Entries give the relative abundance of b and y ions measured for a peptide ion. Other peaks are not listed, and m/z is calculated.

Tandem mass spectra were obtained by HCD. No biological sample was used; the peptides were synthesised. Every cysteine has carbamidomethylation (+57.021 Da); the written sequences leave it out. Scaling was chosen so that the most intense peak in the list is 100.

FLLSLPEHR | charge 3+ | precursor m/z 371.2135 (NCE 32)
ion 156.59: 1 <y_2(2+)>
ion 175.12: 21 <y_1>
ion 261.16: 12 <b_2>
ion 269.64: 39 <y_4(2+)>
ion 312.18: 45 <y_2>
ion 326.18: 4 <y_5(2+)>
ion 374.24: 1 <b_3>
ion 426.24: 1 <y_7(2+)>
ion 441.22: 14 <y_3>
ion 461.28: 1 <b_4>
ion 538.27: 100 <y_4>
ion 651.36: 13 <y_5>
ion 738.39: 39 <y_6>
ion 851.47: 4 <y_7>

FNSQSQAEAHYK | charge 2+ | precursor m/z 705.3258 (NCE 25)
ion 147.11: 12 <y_1>
ion 262.12: 81 <b_2>
ion 310.18: 42 <y_2>
ion 349.15: 23 <b_3>
ion 447.24: 27 <y_3>
ion 477.21: 13 <b_4>
ion 518.27: 35 <y_4>
ion 531.25: 5 <y_9(2+)>
ion 564.24: 9 <b_5>
ion 574.77: 100 <y_10(2+)>
ion 631.79: 49 <y_11(2+)>
ion 647.31: 26 <y_5>
ion 692.30: 7 <b_6>
ion 718.35: 49 <y_6>
ion 763.34: 5 <b_7>
ion 846.41: 27 <y_7>
ion 892.38: 5 <b_8>
ion 933.44: 95 <y_8>
ion 963.42: 6 <b_9>
ion 1061.50: 23 <y_9>
ion 1100.48: 19 <b_10>
ion 1148.53: 73 <y_10>
ion 1262.58: 3 <y_11>
ion 1263.54: 10 <b_11>

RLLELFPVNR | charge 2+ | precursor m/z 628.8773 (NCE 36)
ion 175.12: 73 <y_1>
ion 270.19: 5 <b_2>
ion 289.16: 7 <y_2>
ion 383.28: 1 <b_3>
ion 386.74: 5 <b_6(2+)>
ion 388.23: 1 <y_3>
ion 435.27: 2 <b_7(2+)>
ion 485.28: 32 <y_4>
ion 512.32: 30 <b_4>
ion 625.40: 40 <b_5>
ion 632.35: 23 <y_5>
ion 745.44: 42 <y_6>
ion 772.47: 100 <b_6>
ion 869.52: 4 <b_7>
ion 874.48: 24 <y_7>
ion 968.59: 19 <b_8>
ion 987.56: 40 <y_8>
ion 1082.64: 28 <b_9>
ion 1100.65: 47 <y_9>

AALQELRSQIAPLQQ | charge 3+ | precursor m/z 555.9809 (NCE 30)
ion 143.08: 1 <b_2>
ion 147.08: 9 <y_1>
ion 256.17: 1 <b_3>
ion 275.14: 7 <y_2>
ion 388.22: 3 <y_3>
ion 485.27: 7 <y_4>
ion 499.27: 1 <b_9(2+)>
ion 513.27: 1 <b_5>
ion 555.82: 3 <b_10(2+)>
ion 556.31: 100 <y_5>
ion 591.34: 1 <b_11(2+)>
ion 997.54: 2 <b_9>
ion 1181.66: 2 <b_11>

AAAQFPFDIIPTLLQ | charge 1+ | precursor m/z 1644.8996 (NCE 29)
ion 143.08: 2 <b_2>
ion 147.08: 3 <y_1>
ion 214.12: 2 <b_3>
ion 260.16: 4 <y_2>
ion 342.18: 14 <b_4>
ion 373.24: 4 <y_3>
ion 474.29: 1 <y_4>
ion 489.25: 56 <b_5>
ion 571.34: 100 <y_5>
ion 684.43: 32 <y_6>
ion 797.51: 2 <y_7>
ion 848.39: 29 <b_8>
ion 961.48: 96 <b_9>
ion 1074.56: 78 <b_10>
ion 1156.66: 17 <y_10>
ion 1171.61: 1 <b_11>
ion 1272.66: 6 <b_12>
ion 1303.73: 6 <y_11>
ion 1385.75: 8 <b_13>
ion 1498.83: 4 <b_14>

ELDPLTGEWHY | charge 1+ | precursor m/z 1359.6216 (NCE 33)
ion 319.14: 52 <y_2>
ion 505.22: 31 <y_3>
ion 669.35: 6 <b_6>
ion 691.28: 24 <y_5>
ion 792.33: 27 <y_6>
ion 855.41: 29 <b_8>
ion 1002.47: 100 <y_8>
ion 1041.49: 14 <b_9>
ion 1178.55: 14 <b_10>